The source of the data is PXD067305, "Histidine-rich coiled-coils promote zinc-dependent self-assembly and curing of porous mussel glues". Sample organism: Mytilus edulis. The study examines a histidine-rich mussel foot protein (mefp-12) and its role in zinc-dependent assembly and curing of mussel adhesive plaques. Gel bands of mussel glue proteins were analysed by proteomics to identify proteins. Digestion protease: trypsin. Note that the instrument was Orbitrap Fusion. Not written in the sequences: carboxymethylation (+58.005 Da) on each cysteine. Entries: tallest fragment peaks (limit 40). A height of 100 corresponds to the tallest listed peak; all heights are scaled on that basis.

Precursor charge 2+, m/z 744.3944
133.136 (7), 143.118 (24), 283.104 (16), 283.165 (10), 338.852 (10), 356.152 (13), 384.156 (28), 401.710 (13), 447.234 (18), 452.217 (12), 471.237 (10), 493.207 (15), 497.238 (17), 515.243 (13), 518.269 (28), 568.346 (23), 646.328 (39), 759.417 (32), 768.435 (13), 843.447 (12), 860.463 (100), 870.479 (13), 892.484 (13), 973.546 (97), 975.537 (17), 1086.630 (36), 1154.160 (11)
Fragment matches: y4+ = 447.234, y5+ +A = 518.269, y6+ +Q = 646.328, y7+ +L = 759.417, y8+ +T = 860.463, y9+ +L = 973.546, y10+ +L = 1086.630, b5+ = 515.243, b3-H2O+ = 283.104, b4-H2O+ = 384.156, b5-H2O+ = 497.238
Best hit: EGNTLLTLQAGTNR - 0.99
PTMs: none
Elemental formula: C61H106N20O23
Theoretical neutral mass: 1486.7740 Da
Bond coverage: 7 of 13
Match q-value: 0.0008
Protein: Transgelin (MEDL_50287, A0A8S3UAI8)
Location: 238-251
Organism: Mytilus edulis
Measured neutral mass: 1486.774 Da
Order not fixed by the main ion series: E1-T4, G11-R14